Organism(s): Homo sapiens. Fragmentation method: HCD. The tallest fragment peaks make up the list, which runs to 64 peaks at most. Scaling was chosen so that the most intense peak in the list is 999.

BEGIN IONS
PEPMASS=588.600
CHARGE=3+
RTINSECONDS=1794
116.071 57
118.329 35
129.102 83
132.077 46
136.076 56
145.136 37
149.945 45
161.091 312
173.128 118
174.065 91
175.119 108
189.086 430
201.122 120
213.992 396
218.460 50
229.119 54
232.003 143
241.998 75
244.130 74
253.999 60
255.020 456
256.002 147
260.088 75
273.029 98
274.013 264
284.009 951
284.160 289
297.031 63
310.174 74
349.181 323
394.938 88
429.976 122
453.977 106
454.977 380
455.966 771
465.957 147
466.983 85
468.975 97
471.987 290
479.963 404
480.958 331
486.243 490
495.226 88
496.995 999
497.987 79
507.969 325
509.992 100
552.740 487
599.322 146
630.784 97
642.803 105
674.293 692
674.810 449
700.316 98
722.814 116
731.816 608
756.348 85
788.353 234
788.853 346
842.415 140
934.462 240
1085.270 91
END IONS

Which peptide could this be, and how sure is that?
TSLDSGVDM(ox)NELHSSR
Conf.: secure, 99%

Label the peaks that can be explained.
a2 161.091
y1 175.119
b2 189.086
SGV internal 244.130
DSG internal 260.088
b3-18 284.160
y3 349.181
y4 486.243
y8^2+ 495.226
y9^2+ 552.740
y5 599.322
y11^2+ 630.784
y12^2+ 674.293
y13-18^2+ 722.814
y13^2+ 731.816
y14^2+ 788.353
y14^2+ isotope 788.853
y7 842.415

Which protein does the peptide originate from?
Protein FAM171B (FAM171B, Q6P995), residues 703 to 718.